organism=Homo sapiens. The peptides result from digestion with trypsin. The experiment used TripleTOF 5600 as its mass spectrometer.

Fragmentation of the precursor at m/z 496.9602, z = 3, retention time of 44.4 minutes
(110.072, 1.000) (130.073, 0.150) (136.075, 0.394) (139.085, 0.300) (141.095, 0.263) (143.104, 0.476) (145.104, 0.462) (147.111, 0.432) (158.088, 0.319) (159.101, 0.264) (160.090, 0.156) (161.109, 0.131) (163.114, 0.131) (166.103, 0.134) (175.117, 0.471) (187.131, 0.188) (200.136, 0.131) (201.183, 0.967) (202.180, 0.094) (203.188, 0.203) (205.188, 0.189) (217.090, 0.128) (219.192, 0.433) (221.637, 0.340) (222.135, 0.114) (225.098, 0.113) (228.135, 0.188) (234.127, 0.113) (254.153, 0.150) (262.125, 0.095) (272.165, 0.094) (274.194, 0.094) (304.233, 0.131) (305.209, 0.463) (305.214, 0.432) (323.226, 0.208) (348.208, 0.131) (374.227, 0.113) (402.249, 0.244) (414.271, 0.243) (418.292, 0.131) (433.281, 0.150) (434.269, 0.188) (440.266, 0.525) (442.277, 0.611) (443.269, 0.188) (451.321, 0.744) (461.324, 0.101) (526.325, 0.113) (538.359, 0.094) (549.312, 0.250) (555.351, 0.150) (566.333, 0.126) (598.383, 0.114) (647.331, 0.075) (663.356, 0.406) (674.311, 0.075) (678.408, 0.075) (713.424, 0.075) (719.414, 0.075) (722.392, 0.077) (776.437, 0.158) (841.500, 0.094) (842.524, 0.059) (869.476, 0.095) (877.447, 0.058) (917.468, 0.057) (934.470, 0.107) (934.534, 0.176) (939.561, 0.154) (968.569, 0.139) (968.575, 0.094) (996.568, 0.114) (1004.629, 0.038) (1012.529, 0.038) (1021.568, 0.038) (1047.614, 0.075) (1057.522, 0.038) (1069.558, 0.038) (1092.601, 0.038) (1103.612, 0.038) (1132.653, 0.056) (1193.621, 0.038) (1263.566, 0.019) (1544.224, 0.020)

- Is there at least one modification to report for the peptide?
  Reportable modification: yes; an iTRAQ 8-plex tag on the N-terminus.

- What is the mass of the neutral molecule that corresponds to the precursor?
  It is 1487.859 Da, since (m/z − 1.00728) × 3 gives that value.

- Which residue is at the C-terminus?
  The residue is arginine (R).

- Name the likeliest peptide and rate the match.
  * [iTRAQ8plex]-HLGTLNFGGIR, probability 99%

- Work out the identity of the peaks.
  [(110.072, "imm. H"), (175.117, "y1"), (221.637, "b1^2"), (228.135, "GGI internal"), (305.214, "whole tag"), (348.208, "b4-H2O^2"), (402.249, "y4"), (414.271, "a1"), (442.277, "b1"), (549.312, "y5"), (555.351, "b2"), (663.356, "y6"), (713.424, "b4"), (776.437, "y7"), (917.468, "y9-NH3"), (1047.614, "y10")]

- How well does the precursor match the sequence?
  +4.8 ppm, based on a calculated m/z of 496.9578.

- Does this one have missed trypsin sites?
  The peptide contains none.

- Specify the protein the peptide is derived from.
  V-type proton ATPase 116 kDa subunit a 1 (ATP6V0A1, Q93050), residues 667 to 677.